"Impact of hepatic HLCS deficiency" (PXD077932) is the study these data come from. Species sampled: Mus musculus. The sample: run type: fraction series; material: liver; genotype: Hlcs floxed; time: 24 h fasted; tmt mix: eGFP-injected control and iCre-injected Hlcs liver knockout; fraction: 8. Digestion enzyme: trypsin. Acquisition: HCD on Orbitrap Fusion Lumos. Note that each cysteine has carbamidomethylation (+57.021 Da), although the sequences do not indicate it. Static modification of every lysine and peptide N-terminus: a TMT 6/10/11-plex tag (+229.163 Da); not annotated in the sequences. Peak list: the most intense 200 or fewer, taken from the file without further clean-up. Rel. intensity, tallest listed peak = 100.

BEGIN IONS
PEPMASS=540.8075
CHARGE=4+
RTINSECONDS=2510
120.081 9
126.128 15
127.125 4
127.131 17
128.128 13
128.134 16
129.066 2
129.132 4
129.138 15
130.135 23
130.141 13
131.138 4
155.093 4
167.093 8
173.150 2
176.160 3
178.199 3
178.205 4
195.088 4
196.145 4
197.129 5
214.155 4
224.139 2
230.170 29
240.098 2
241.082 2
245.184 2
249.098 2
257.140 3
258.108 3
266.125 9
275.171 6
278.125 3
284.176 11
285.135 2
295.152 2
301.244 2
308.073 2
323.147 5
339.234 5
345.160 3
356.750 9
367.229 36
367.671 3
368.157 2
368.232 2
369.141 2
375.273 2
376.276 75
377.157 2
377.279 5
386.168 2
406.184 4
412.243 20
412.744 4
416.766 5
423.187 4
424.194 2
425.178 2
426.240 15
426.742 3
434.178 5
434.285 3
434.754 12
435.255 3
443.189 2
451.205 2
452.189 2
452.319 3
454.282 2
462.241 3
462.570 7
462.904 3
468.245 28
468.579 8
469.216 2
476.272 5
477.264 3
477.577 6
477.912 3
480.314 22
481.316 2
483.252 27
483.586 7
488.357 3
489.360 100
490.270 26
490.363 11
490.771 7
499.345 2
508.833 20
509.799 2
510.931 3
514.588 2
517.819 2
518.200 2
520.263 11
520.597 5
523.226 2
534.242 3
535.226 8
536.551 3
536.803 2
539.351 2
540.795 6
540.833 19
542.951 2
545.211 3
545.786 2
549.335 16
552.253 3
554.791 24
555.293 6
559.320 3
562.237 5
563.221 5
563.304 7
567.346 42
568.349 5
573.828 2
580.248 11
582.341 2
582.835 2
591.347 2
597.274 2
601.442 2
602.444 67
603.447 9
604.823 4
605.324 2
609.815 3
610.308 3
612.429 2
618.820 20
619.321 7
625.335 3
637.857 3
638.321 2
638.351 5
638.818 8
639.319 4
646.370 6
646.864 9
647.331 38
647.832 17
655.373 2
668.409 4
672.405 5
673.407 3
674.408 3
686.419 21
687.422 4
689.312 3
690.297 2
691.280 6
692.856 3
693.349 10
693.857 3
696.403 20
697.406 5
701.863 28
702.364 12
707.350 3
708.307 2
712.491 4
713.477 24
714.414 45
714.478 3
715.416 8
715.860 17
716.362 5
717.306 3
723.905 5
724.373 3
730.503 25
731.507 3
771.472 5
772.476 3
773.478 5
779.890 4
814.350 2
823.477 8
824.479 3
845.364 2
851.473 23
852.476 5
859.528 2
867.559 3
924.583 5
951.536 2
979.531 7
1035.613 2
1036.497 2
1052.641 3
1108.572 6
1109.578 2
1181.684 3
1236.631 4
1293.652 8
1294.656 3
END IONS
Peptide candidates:
* HISFHQEQGHQLLK | confident, 99%
Error: +0.2 ppm | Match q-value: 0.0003 | From protein: Thiopurine S-methyltransferase (Tpmt, O55060) | Taxon: Mus musculus | Observed mass: 2159.201 Da | Order not fixed by the main ion series: none
Fragment annotation: y1 at 376.276; y2 at 489.360; y2++ at 245.184; y3 at 602.444; y4 at 730.503; y5 at 867.559; y5++ at 434.285; y6 at 924.583; y7 at 1052.641; y8 at 1181.684; y8++ at 591.347; y9++ at 655.373; y10++ at 723.905; b1 at 367.229; b2 at 480.314; b3 at 567.346; b3++ at 284.176; b4 at 714.414; b5 at 851.473; b5++ at 426.240; b6 at 979.531; b6++ at 490.270; b7 at 1108.572; b7++ at 554.791; b8 at 1236.631; b8++ at 618.820; b9 at 1293.652; b9++ at 647.331; b10++ at 715.860; b10+++ at 477.577; b11++ at 779.890; b11+++ at 520.263; y4-H2O at 712.491; y4-NH3 at 713.477; y6-NH3++ at 454.282; y7-NH3 at 1035.613; y8-H2O++ at 582.341; y8-NH3++ at 582.835; y9-H2O++ at 646.370; y9-NH3++ at 646.864; b3-H2O at 549.335; b3-H2O++ at 275.171; b4-H2O at 696.403; b7-H2O++ at 545.786; b8-H2O++ at 609.815; b8-NH3++ at 610.308; b9-H2O++ at 638.321; b9-NH3++ at 638.818; b10-NH3++ at 707.350; a1 at 339.234; a2 at 452.319; a4 at 686.419; a5 at 823.477; a6 at 951.536; prec-NH3++++ at 536.551; internal GH-CO at 167.093; internal GH at 195.088; internal QE-H2O at 240.098; internal FH-CO at 257.140; internal QE at 258.108; internal HQ at 266.125; internal FH at 285.135; internal QGH at 323.147; internal QEQ-H2O at 368.157; internal QEQ at 386.168; internal QEQG at 443.189; internal QGHQ at 451.205; internal EQGH at 452.189; internal HQEQ at 523.226; imm F at 120.081; tag ion at 230.170; reporter at 126.128; reporter at 127.125; reporter at 127.131; reporter at 128.128; reporter at 128.134; reporter at 129.132; reporter at 129.138; reporter at 130.135; reporter at 130.141; reporter at 131.138; b1 M+1 at 368.232; y1 M+1 at 377.279; b5++ M+1 at 426.742; b10+++ M+1 at 477.912; b2 M+1 at 481.316; y2 M+1 at 490.363; b6++ M+1 at 490.771; b11+++ M+1 at 520.597; prec-NH3++++ M+1 at 536.803; b7++ M+1 at 555.293; b3 M+1 at 568.349; y3 M+1 at 603.447; b8++ M+1 at 619.321; b9-NH3++ M+1 at 639.319; b9++ M+1 at 647.832; a4 M+1 at 687.422; b4-H2O M+1 at 697.406; y4-NH3 M+1 at 714.478; b4 M+1 at 715.416; b10++ M+1 at 716.362; y4 M+1 at 731.507; a5 M+1 at 824.479; b5 M+1 at 852.476; b7 M+1 at 1109.578; b9 M+1 at 1294.656